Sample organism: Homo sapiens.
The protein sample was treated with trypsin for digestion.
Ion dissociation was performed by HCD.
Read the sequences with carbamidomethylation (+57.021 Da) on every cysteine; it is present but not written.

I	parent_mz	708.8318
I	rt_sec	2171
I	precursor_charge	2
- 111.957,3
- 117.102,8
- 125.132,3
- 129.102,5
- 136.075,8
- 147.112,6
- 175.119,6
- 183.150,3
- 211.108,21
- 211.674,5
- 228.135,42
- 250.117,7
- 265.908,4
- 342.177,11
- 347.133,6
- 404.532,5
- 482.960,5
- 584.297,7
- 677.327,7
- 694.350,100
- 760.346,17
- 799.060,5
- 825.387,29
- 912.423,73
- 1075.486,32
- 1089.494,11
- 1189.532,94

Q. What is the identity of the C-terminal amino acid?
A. Arginine, symbol R.

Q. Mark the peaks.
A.
m/z 175.119: y1 +R
m/z 694.350: y6
m/z 825.387: y7 +M
m/z 912.423: y8 +S
m/z 1075.486: y9 +Y
m/z 1189.532: y10 +N
m/z 228.135: b2 +VQ
m/z 342.177: b3 +N
m/z 677.327: y6-NH3
m/z 211.108: b2-NH3
m/z 136.075: immonium Y

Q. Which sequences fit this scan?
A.
1. VQNYSMPTSSFR - secure

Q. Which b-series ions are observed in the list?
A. b2 and b3.